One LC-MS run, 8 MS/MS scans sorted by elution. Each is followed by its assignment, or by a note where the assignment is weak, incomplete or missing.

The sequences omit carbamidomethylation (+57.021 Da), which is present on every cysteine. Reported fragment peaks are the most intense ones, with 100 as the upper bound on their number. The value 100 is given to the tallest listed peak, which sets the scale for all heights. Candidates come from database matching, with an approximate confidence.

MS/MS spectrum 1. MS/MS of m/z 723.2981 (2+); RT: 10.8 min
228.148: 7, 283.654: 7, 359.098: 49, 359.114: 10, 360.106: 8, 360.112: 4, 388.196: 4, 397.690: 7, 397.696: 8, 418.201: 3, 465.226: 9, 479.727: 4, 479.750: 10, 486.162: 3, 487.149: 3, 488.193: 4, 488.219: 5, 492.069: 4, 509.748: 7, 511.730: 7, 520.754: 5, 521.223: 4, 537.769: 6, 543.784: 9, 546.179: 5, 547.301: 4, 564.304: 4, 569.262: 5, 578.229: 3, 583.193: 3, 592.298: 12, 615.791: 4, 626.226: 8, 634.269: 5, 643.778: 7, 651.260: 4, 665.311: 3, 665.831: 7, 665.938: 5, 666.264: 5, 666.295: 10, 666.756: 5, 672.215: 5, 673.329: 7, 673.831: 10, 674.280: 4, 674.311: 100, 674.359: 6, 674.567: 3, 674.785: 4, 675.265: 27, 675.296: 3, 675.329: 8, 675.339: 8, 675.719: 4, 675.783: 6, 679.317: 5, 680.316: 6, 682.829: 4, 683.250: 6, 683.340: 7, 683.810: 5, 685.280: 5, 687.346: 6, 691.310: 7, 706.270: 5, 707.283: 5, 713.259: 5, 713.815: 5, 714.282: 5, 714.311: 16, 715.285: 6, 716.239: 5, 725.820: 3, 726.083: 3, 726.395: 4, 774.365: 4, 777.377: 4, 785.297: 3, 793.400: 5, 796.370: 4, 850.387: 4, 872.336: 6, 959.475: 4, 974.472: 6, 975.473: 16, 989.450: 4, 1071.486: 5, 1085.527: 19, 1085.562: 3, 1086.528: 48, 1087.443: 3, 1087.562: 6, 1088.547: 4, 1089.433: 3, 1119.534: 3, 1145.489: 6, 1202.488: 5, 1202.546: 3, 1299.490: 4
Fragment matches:
521.223 y5
872.336 y8
1087.443 y10
1299.490 b12
774.365 y8-H3PO4
989.450 y10-H3PO4
674.311 precursor-H3PO4 2+
714.282 precursor-H2O 2+
Interpretation: KDDSQS(ph)LADDSGK (60%) or KDDSQSLADDS(ph)GK (20%) or KDDS(ph)QSLADDSGK (5%)
From protein: AT-rich interactive domain-containing protein 1B (ARID1B, Q8NFD5)
Observed mass: 1444.582 Da

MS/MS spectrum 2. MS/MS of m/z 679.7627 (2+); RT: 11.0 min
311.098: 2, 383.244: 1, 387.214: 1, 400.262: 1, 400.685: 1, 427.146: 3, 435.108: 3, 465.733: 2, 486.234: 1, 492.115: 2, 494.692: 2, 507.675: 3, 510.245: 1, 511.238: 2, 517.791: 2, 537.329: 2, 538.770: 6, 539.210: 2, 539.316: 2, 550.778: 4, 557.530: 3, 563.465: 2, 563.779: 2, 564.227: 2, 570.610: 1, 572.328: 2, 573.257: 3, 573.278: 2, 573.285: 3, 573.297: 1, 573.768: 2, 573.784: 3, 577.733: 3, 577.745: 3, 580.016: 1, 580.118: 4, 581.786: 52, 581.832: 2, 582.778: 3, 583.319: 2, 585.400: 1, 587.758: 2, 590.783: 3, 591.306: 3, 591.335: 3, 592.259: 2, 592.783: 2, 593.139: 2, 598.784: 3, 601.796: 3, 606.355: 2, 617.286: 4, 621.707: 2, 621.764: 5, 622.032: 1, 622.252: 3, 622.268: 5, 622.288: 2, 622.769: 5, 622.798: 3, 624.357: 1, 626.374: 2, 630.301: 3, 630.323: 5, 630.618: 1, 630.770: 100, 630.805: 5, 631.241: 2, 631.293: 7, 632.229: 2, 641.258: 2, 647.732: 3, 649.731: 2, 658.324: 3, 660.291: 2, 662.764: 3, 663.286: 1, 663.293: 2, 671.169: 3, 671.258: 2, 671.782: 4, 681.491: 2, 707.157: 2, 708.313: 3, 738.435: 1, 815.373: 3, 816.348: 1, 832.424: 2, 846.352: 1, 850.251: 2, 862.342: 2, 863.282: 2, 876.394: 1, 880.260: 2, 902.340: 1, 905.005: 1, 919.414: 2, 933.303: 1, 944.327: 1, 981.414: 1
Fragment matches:
400.262 y3
537.329 y4
624.357 y5
510.245 y8 2+
622.252 y10 2+
383.244 y3-NH3
606.355 y5-H2O
573.257 y10-H3PO4 2+
630.770 precursor-H3PO4 2+
671.258 precursor-NH3 2+
Interpretation: DS(ph)GS(ph)DLSHRPK (75%) or DS(ph)GSDLS(ph)HRPK (15%) or DSGS(ph)DLS(ph)HRPK (5%)
From protein: Histone acetyltransferase KAT7 (KAT7, O95251)
Observed mass: 1357.511 Da

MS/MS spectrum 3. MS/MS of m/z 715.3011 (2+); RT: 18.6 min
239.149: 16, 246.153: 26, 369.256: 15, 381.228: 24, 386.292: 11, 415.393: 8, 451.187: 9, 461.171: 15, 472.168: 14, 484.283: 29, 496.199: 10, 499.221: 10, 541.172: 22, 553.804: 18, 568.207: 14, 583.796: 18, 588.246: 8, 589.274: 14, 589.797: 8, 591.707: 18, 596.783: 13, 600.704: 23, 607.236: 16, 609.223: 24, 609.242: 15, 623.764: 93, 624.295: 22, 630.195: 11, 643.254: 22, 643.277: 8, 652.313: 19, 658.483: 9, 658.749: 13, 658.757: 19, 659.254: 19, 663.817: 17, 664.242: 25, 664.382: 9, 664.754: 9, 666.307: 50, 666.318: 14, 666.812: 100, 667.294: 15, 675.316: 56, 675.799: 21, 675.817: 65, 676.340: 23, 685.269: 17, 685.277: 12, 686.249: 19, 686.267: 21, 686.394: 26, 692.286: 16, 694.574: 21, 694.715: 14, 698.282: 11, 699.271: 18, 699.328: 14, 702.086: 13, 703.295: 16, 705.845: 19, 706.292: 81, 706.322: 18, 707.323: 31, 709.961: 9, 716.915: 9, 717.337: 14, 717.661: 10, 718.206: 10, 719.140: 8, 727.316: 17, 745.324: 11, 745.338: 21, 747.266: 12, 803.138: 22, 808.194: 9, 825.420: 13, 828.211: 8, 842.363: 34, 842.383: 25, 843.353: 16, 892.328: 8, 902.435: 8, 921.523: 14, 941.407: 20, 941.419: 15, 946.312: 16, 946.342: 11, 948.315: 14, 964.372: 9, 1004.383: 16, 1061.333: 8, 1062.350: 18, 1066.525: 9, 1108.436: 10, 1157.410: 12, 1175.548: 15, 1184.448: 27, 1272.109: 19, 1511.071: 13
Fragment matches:
246.153 y2
588.246 y4
703.295 y5
946.312 y6
1061.333 y7
609.223 y8 2+
658.757 y9 2+
369.256 b3
484.283 b4
727.316 b5
941.407 b7
1184.448 b8
472.168 y3-NH3
685.269 y5-H2O
686.249 y5-NH3
600.704 y8-NH3 2+
666.307 precursor-H3PO4 2+
706.292 precursor-H2O 2+
659.254 y9 2+ isotope
Interpretation: IVRDY(ph)DVY(ph)AR (99%)
PTMs: phosphorylation on Y5 and phosphorylation on Y8
Mass error: +2.6 ppm
Observed mass: 1428.588 Da
Order taken from the database: A9-R10

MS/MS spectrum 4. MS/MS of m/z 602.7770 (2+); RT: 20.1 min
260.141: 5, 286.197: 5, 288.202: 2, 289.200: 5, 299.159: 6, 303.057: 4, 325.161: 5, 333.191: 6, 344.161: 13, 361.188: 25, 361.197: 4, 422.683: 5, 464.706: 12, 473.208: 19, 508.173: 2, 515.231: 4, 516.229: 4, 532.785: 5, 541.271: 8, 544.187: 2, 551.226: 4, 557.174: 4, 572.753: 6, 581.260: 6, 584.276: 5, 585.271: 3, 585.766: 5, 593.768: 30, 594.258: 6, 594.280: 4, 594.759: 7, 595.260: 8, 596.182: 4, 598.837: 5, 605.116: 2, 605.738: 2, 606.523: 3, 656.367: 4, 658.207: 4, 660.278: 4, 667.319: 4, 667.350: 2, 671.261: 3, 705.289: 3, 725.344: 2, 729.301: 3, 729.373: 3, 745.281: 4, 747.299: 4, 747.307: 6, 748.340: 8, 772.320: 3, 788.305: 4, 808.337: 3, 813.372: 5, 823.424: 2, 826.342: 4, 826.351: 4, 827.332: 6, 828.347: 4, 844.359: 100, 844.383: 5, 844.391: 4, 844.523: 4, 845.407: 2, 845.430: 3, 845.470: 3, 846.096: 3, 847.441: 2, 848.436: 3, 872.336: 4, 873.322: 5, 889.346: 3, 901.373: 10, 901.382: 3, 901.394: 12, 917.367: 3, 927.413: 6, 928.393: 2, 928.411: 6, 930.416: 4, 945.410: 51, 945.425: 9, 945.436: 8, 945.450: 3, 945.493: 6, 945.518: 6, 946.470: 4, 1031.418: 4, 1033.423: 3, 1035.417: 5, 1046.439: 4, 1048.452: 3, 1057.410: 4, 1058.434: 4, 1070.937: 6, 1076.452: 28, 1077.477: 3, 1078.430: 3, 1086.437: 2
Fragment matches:
288.202 y2
660.278 y4
747.307 y5
844.359 y6
422.683 y6 2+
945.410 y7
473.208 y7 2+
1076.452 y8
260.141 b2
361.188 b3
788.305 b6
729.301 y5-H2O
826.351 y6-H2O
827.332 y6-NH3
928.393 y7-NH3
1058.434 y8-H2O
344.161 b3-NH3
333.191 a3
593.768 precursor-H2O 2+
594.258 precursor-NH3 2+
594.759 precursor-NH3 2+ isotope
595.260 precursor-NH3 2+ 2nd isotope
Interpretation: KMTPSY(ph)EIR (99%)
PTMs: phosphorylation on Y6
Mass error: +2.9 ppm
From protein: ATP-dependent RNA helicase A (DHX9, Q08211)
Observed mass: 1203.539 Da
Order taken from the database: I8-R9

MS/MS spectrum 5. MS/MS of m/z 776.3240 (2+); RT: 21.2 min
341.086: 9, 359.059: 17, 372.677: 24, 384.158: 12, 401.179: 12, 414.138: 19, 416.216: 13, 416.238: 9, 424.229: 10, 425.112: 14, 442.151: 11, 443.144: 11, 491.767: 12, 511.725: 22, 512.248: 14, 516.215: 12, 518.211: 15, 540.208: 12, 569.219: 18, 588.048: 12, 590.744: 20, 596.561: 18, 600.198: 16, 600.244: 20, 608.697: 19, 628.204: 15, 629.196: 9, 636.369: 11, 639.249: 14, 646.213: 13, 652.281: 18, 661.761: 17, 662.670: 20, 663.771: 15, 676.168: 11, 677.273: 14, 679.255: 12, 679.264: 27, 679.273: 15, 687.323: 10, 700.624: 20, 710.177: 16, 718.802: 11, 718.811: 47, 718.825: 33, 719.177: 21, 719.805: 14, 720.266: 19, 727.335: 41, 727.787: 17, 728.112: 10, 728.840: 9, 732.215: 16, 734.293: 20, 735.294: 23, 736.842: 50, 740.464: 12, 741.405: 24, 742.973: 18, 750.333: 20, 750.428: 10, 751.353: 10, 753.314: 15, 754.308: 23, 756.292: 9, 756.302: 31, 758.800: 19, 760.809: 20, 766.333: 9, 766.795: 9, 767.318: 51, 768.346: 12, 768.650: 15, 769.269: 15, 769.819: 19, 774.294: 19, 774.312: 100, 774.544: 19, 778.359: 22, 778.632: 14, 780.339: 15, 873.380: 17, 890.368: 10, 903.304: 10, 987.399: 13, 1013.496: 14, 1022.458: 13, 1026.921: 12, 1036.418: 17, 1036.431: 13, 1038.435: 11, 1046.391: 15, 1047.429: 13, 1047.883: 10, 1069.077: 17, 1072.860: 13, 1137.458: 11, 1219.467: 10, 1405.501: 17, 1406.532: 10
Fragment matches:
774.312 y6
873.380 y7
1036.431 y8
718.811 y11 2+
401.179 b3
679.264 b5
1219.467 b9
416.216 y4-H2O
756.292 y6-H2O
384.158 b3-NH3
727.335 precursor-H3PO4 2+
767.318 precursor-H2O 2+
628.204 internal-PY(ph)TGE
Interpretation: DREDYVPY(ph)TGEK (99%)
PTMs: phosphorylation on Y8
Mass error: +2.9 ppm
From protein: Tropomodulin-3 (TMOD3, Q9NYL9)
Observed mass: 1550.633 Da
Order taken from the database: R2-E3, P7-T9, G10-K12

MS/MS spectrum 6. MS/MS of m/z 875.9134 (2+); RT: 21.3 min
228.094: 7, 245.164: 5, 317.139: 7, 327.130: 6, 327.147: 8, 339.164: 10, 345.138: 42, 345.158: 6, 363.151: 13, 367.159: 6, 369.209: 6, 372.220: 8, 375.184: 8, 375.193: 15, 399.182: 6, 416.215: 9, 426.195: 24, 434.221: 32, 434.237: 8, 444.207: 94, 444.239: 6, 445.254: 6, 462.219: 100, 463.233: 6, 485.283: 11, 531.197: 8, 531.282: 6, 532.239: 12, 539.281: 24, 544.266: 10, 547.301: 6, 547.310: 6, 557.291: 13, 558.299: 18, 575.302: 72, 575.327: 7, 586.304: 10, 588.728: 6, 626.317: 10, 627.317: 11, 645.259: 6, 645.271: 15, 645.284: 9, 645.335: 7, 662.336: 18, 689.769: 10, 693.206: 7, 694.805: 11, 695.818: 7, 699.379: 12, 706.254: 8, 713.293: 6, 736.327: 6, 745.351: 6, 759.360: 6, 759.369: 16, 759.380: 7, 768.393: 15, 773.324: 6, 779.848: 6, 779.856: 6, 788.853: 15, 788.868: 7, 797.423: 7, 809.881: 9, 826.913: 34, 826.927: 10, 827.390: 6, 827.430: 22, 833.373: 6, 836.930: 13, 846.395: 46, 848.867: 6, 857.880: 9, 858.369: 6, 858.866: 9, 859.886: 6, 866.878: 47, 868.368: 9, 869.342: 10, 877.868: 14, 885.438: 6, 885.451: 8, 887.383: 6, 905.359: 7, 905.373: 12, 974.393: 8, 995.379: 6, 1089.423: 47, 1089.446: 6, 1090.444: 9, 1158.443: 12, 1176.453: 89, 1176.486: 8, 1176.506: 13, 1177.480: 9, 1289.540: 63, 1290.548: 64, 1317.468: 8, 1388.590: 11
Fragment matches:
485.283 y5
885.438 y9
699.379 b6
788.853 b15 2+
434.221 y9-H2O 2+
768.393 b7-H3PO4
779.848 b15-H2O 2+
826.927 precursor-H3PO4 2+
Interpretation: RVTNDIS(ph)PESSPGVGR (85%) or something unlisted (15%)
PTMs: phosphorylation on S7
Mass error: +4.3 ppm
From protein: Pericentriolar material 1 protein (PCM1, Q15154)
Observed mass: 1749.812 Da
Order taken from the database: R1-I6, P8-S11, P12-G15

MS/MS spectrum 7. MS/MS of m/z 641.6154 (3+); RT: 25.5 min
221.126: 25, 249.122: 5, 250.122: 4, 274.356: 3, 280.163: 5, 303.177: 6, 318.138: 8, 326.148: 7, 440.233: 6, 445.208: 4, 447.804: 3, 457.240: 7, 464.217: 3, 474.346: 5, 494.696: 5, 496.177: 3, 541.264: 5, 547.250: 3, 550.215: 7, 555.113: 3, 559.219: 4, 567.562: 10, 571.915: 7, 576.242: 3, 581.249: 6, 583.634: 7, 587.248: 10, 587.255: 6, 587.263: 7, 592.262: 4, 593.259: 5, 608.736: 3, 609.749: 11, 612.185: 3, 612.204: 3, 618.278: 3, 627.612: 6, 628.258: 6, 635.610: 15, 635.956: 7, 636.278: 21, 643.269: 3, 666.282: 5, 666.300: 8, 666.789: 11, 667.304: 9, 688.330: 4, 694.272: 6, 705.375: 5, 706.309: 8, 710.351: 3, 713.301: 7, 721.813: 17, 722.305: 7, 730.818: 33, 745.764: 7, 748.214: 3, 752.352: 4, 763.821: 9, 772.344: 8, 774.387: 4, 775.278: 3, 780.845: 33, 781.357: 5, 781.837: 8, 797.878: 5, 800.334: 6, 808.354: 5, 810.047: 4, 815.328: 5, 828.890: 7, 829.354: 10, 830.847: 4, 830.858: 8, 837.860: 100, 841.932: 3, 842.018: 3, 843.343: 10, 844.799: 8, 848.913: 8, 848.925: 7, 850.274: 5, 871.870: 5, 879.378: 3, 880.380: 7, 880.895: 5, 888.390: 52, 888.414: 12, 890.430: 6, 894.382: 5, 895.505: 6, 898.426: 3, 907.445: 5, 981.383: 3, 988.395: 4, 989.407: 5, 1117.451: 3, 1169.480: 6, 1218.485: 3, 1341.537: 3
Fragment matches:
988.395 y7
494.696 y7 2+
1117.451 y8
559.219 y8 2+
1218.485 y9
609.749 y9 2+
666.282 y10 2+
780.845 y12 2+
837.860 y13 2+
888.390 y14 2+
249.122 b2
464.217 b4
592.262 b5
550.215 y8-H2O 2+
721.813 y11-NH3 2+
829.354 y13-NH3 2+
879.378 y14-H2O 2+
688.330 b6-NH3
221.126 a2
635.610 precursor-H2O 3+
457.240 internal-NTQI
989.407 y7 isotope
Interpretation: FTNTQITEHY(ph)STCIK (99%)
PTMs: phosphorylation on Y10
Mass error: -2.0 ppm
From protein: Condensin complex subunit 2 (NCAPH, Q15003)
Observed mass: 1921.824 Da
Order taken from the database: H9-K15

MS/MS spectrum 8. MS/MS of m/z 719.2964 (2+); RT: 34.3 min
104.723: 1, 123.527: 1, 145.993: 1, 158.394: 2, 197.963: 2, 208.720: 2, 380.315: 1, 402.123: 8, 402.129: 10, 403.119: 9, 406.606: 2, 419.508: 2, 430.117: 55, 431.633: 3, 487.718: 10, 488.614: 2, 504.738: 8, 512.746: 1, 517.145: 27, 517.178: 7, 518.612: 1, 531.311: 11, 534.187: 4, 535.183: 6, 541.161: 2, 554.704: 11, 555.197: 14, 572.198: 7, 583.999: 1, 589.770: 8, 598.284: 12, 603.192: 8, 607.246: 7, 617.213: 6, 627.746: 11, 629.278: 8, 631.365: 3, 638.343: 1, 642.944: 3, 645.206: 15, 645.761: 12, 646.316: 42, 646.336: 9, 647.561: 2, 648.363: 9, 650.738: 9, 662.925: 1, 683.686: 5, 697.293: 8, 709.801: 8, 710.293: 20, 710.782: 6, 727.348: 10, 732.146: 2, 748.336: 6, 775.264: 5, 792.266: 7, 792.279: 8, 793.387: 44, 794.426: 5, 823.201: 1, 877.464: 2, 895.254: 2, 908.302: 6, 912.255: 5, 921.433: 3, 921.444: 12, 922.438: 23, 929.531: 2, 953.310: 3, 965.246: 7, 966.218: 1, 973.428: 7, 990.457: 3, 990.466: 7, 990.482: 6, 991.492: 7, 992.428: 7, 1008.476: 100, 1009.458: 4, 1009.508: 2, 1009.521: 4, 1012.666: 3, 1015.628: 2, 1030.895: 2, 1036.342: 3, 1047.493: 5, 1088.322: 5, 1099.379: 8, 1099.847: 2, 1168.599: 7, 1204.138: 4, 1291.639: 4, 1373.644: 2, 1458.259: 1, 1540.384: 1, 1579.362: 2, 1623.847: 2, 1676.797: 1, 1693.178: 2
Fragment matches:
646.316 y5
793.387 y6
921.444 y7
1008.476 y8
504.738 y8 2+
430.117 b2
517.145 b3
645.206 b4
792.279 b5
1036.342 b7
990.466 y8-H2O
402.123 a2
617.213 a4
710.293 precursor-H2O 2+
710.782 precursor-NH3 2+
Interpretation: Y(ph)WSQFDENIR (99%)
PTMs: phosphorylation on Y1
Mass error: +1.4 ppm
From protein: E3 ubiquitin-protein ligase BRE1A (RNF20, Q5VTR2)
Observed mass: 1436.578 Da
Order taken from the database: Y1-W2, D6-E7, N8-R10

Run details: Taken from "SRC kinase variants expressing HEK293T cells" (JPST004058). The sample material stems from Homo sapiens. Experimental condition: strain: HEK293T; material: cell lysate; extract: TiO2 phosphopeptide enrichment. Proteins were proteolysed with trypsin.